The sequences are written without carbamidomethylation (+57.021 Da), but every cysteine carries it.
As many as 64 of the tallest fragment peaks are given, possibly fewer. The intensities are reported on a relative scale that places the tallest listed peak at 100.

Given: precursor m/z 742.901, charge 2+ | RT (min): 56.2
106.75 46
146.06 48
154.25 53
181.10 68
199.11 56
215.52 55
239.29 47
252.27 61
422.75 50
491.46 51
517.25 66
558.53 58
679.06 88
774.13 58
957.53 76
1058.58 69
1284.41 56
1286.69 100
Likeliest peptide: PTVETDLAQILER - 90%
Modifications: none
Formula: C64H109N17O23
Monoisotopic mass: 1483.7882 Da
Intensity explained: 33%
Species: Synechocystis sp.
Residues the ladder does not order: P1-T2, V3-E4, D6-R13
Peak identities: 957.53 -> y8; 1058.58 -> y9; 1286.69 -> y11; 199.11 -> b2; 181.10 -> b2-H2O

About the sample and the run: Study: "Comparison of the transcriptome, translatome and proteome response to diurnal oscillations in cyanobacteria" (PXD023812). The analysed material came from Synechocystis sp. PCC 6803 substr. GT-I. The sample: strain: PCC 6803 substrain GT-I; material: cells; medium: BG-11; setting: turbidostat photobioreactor, artificial day-night light regime, 7% CO2. Protein digestion was performed with trypsin. For these measurements the instrument was Q Exactive HF and fragmentation was done by HCD.